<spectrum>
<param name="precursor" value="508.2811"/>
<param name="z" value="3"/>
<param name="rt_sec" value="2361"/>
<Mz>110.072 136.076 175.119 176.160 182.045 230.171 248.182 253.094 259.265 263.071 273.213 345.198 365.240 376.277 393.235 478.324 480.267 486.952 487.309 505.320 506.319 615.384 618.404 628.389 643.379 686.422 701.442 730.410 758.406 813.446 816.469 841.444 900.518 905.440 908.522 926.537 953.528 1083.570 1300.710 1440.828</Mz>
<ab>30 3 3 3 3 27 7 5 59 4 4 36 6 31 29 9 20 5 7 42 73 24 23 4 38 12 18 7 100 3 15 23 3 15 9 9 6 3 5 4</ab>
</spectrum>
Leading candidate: (tmt)-YLHN(deam)M(ox)IEK(tmt)
Est. probability: 99%
Chemical formula: C63[13C]8H113N13[15N]2O19S
Precursor error: -3.4 ppm
Matched intensity: 75%
Bonds covered: 7 of 7
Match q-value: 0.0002
Taxon: Bacillus subtilis
Observed mass: 1521.821 Da
Order not shown by the fragments: none
Annotated peaks:
110.072  Imm-H
136.076  Imm-Y
230.171  intact tag
253.094  internal HN(deam)
263.071  internal N(deam)M(ox)
365.240  a1+
376.277  y1+
393.235  b1+
478.324  a2+
486.952  precursor-CH4SO+++
487.309  y2-H2O+
505.320  y2+
506.319  b2+
615.384  a3+
618.404  y3+
643.379  b3+
701.442  y4-CH4SO+
730.410  a4+
758.406  b4+
816.469  y5-CH4SO+
841.444  b5-CH4SO+
905.440  b5+
953.528  y6-CH4SO+
1083.570  b7-CH4SO+

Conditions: Material from Bacillus subtilis PY79 was analysed. Digested with trypsin. For these measurements the instrument was Orbitrap Fusion.